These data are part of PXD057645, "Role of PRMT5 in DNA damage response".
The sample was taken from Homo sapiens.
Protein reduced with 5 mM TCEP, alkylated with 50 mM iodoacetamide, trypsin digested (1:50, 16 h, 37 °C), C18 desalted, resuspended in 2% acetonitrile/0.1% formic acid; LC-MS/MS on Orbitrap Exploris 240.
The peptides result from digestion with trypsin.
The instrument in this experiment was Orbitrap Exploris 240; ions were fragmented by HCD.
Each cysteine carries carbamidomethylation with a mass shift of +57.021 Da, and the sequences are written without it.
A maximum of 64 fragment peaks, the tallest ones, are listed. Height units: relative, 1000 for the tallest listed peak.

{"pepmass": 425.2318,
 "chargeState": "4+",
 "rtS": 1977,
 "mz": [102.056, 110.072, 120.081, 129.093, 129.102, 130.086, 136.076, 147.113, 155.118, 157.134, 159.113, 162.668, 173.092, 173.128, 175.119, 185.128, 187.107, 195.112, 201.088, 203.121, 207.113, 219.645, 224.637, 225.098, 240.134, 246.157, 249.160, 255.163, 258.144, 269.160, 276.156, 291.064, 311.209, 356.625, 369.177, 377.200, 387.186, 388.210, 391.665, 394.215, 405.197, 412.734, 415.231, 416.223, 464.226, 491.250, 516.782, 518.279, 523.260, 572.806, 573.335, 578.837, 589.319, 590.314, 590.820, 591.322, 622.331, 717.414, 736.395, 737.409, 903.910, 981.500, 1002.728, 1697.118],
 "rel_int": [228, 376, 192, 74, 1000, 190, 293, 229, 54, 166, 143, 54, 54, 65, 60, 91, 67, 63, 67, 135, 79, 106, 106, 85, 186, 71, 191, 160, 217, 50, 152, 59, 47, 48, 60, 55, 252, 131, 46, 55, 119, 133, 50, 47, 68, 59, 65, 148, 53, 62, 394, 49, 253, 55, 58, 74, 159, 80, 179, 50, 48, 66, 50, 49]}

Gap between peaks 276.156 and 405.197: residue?
A difference of 129.041 is observed; it matches glutamate (E), residue mass 129.043.

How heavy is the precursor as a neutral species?
1696.898 Da; that is (m/z − 1.00728) times 4.

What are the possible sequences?
HSKLAESVEKAIEEK, secure

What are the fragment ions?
{"147.113": "y1+", "276.156": "y2+", "405.197": "y3+", "518.279": "y4+", "589.319": "y5+", "717.414": "y6+", "516.782": "y9++", "737.409": "y13++", "225.098": "b2+", "269.160": "b5++", "377.200": "b7++", "981.500": "b9+", "491.250": "b9++", "590.820": "b11++", "394.215": "b11+++", "129.102": "y1-H2O+", "130.086": "y1-NH3+", "258.144": "y2-H2O+", "387.186": "y3-H2O+", "224.637": "b4-H2O++", "102.056": "immonium E", "110.072": "immonium H", "591.322": "b11++ M+1"}

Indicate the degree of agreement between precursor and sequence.
Compared with the calculated m/z (425.2322), the error amounts to -0.9 ppm.

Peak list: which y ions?
y1, y2, y3, y4, y5, y6, y9 and y13.

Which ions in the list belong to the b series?
b2, b5, b7, b9 and b11.

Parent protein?
FACT complex subunit SPT16 (SUPT16H, Q9Y5B9), residues 214 to 228.